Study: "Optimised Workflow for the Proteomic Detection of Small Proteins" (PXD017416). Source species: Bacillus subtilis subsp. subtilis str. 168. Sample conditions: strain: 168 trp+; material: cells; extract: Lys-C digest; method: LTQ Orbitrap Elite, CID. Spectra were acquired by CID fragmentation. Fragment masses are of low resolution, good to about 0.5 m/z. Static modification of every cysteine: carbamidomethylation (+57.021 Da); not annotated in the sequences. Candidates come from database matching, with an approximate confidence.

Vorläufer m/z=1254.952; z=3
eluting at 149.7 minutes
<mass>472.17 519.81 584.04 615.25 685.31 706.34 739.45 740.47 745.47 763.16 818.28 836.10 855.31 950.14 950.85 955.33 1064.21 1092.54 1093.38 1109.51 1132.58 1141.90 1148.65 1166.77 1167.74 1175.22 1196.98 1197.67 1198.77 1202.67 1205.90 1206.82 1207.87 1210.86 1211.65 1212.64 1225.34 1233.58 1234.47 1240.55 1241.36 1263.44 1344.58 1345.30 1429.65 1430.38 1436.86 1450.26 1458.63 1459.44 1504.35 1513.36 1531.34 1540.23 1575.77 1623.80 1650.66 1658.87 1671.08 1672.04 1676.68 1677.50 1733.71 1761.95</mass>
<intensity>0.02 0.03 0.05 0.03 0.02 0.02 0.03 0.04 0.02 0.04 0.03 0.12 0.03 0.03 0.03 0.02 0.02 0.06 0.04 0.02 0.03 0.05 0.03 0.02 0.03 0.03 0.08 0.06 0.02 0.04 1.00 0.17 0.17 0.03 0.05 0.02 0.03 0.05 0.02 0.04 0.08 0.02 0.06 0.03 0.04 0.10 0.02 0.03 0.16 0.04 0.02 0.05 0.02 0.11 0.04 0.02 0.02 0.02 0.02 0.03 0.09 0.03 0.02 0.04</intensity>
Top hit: (+43.01)-VVGISDAYGGLYDPEGLDIDYLLDRRDSFGTVTK [very low, 35%]
Fragment assignments:
685.31 b7
739.45 y7
836.10 y14^2+
950.14 y16^2+
1092.54 y19^2+
1166.77 y10
1205.90 y21^2+
1241.36 b23^2+
1344.58 y23^2+
1429.65 y25^2+
1458.63 y26^2+
1540.23 y27^2+
1671.08 y14
1672.04 y14 isotope
1676.68 y30^2+